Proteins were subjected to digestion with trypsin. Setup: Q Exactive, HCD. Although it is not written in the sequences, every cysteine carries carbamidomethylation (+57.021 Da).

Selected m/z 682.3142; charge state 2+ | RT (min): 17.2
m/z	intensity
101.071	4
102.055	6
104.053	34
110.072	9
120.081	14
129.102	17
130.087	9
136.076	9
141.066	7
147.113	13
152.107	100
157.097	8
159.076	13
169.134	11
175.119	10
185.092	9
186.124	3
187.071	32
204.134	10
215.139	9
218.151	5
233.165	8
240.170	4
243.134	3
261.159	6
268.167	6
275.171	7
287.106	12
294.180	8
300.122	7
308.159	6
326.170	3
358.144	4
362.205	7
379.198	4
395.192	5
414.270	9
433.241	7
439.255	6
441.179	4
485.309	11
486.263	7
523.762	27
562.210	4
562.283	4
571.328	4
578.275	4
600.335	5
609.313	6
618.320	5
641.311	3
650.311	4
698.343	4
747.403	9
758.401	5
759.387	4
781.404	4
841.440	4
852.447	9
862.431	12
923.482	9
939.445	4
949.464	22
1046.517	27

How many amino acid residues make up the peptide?
Number of residues: 12.

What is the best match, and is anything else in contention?
GEMPSDFDAK(+68.03)AK
How sure: confident, 99%

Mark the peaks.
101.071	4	unknown
102.055	6	imm. E
104.053	34	imm. M
110.072	9	unknown
120.081	14	imm. F
129.102	17	y1-H2O
130.087	9	y1-NH3
136.076	9	unknown
141.066	7	unknown
147.113	13	y1
152.107	100	unknown
157.097	8	unknown
159.076	13	a2
169.134	11	unknown
175.119	10	unknown
185.092	9	unknown
186.124	3	unknown
187.071	32	b2
204.134	10	unknown
215.139	9	unknown
218.151	5	y2
233.165	8	unknown
240.170	4	unknown
243.134	3	unknown
261.159	6	unknown
268.167	6	unknown
275.171	7	unknown
287.106	12	unknown
294.180	8	unknown
300.122	7	int(PSD)
308.159	6	unknown
326.170	3	unknown
358.144	4	int(EMP)
362.205	7	unknown
379.198	4	unknown
395.192	5	unknown
414.270	9	y3
433.241	7	unknown
439.255	6	unknown
441.179	4	unknown
485.309	11	y4
486.263	7	unknown
523.762	27	y9++
562.210	4	unknown
562.283	4	unknown
571.328	4	unknown
578.275	4	unknown
600.335	5	y5
609.313	6	unknown
618.320	5	unknown
641.311	3	unknown
650.311	4	unknown
698.343	4	unknown
747.403	9	y6
758.401	5	unknown
759.387	4	unknown
781.404	4	unknown
841.440	4	unknown
852.447	9	unknown
862.431	12	y7
923.482	9	unknown
939.445	4	unknown
949.464	22	y8
1046.517	27	y9